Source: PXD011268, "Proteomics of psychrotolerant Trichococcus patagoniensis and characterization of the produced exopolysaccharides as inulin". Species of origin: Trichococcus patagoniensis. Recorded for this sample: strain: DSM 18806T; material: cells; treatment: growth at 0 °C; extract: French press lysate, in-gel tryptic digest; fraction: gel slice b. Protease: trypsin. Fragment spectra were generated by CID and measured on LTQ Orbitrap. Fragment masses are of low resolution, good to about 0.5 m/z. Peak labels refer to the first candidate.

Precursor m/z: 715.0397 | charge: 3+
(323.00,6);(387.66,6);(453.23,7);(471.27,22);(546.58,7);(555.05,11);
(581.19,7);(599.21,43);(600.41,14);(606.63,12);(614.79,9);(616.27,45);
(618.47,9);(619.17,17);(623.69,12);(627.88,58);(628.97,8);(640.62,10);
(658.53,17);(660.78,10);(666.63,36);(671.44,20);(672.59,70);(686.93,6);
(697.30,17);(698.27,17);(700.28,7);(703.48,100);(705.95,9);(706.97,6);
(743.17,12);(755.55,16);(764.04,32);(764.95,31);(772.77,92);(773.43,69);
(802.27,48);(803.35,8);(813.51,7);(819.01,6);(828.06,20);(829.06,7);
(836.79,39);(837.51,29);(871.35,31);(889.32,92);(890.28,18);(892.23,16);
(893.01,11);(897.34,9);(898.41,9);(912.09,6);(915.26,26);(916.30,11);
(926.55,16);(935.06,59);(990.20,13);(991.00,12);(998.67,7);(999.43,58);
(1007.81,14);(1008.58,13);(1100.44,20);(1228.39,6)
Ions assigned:
ion	m/z
y4	471.27
y5	599.21
y8	915.26
y11(2+)	627.88
y16(2+)	871.35
b5	616.27
b7	802.27
b8	889.32
b10	1100.44
b11	1228.39
b11(2+)	614.79
b12(2+)	658.53
b14(2+)	772.77
b15(2+)	836.79
b17(2+)	935.06
b17(3+)	623.69
b18(2+)	999.43
b18(3+)	666.63
y4-H2O	453.23
y6-NH3	697.30
y8-H2O	897.34
y14-H2O(2+)	755.55
y12(2+) or y18(3+)	671.44
b14-H2O(2+) or y14(2+)	764.04
y5 13C	600.41
b7 13C	803.35
b8 13C	890.28
y8 13C	916.30
Rank 1: MNRVDSVSPNKSNDKPVQK (99%)
Modifications: none; Matched intensity: 58%; Bonds covered: 11 of 18; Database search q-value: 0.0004; Protein: Translation initiation factor IF-2 (infB, A0A2T5IKA0); Position in protein: 148-166; Observed mass: 2142.097 Da